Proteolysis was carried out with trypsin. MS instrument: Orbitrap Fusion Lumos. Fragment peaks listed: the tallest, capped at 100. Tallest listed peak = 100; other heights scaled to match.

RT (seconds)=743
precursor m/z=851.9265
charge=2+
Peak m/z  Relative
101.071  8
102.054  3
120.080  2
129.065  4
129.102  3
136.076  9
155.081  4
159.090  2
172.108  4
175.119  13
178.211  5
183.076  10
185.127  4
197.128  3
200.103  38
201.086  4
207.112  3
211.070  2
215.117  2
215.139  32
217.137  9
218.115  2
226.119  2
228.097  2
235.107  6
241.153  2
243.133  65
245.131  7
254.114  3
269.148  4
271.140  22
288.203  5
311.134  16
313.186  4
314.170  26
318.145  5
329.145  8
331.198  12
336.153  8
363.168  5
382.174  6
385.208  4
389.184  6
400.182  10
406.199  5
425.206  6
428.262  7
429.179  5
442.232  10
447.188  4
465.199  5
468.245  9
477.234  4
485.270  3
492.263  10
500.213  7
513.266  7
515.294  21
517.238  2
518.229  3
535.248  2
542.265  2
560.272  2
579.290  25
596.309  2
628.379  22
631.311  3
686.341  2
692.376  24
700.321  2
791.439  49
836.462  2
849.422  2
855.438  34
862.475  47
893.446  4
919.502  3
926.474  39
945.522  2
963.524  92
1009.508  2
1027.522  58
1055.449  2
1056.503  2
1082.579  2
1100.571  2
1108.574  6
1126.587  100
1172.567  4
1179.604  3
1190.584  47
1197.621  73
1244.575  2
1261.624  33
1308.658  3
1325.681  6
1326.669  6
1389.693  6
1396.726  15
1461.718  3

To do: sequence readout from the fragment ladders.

In neutral form, the 2+ precursor at m/z 851.9265 has a mass of 1701.838 Da.

With water plus a proton (19.018) as the starting point, the y ladder from the C-terminus reads:
y1 175.119: +156.101 = R
y2 288.203: +113.084 = L/I
y4 492.263: +204.060 = perhaps G + M(+15.99) (order unknown)
y5 579.290: +87.027 = S
y6 692.376: +113.086 = L/I
y7 855.438: +163.062 = Y
y8 926.474: +71.036 = A
y9 1027.522: +101.048 = T
y10 1190.584: +163.062 = Y
y11 1261.624: +71.040 = A
y12 1389.693: +128.069 = Q
Taking the last y ion from MH+ leaves 313.15 = an unassigned stretch

b ladder, read from the N-terminal end, beginning with a proton (1.007):
b2 243.133: +242.126 = perhaps E + L/I, or K + N (order unknown)
b3 314.170: +71.037 = A
b4 442.232: +128.062 = Q
b5 513.266: +71.034 = A

Result: [242.126 Da]AQAYTAYLS[204.060 Da]LR, incomplete where a mass is shown. Each L may be isoleucine.

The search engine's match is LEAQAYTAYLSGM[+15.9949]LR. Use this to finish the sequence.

Gap 242.126 -> LE (242.127)
Gap 204.060 -> GM[+15.9949] (204.057)
Whole peptide: calculated 1701.840 Da, measured 1701.838.

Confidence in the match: very high
Fragment ions:
mz,ion
175.119,y1
288.203,y2
492.263,y4
579.290,y5
692.376,y6
855.438,y7
926.474,y8
1027.522,y9
1190.584,y10
1261.624,y11
631.311,y11^2
1389.693,y12
243.133,b2
314.170,b3
442.232,b4
513.266,b5
428.262,y4-64
515.294,y5-64
628.379,y6-64
791.439,y7-64
862.475,y8-64
963.524,y9-64
1009.508,y9-18
1126.587,y10-64
1172.567,y10-18
1197.621,y11-64
1325.681,y12-64
686.341,y12-18^2
1396.726,y13-64
425.206,b4-17
215.139,a2
485.270,a5
271.140,internal AQA
311.134,internal EAQ-18
318.145,internal GM[+15.9949]L
329.145,internal EAQ
336.153,internal AYT
363.168,internal QAY
400.182,internal EAQA
101.071,immonium Q
102.054,immonium E
136.076,immonium Y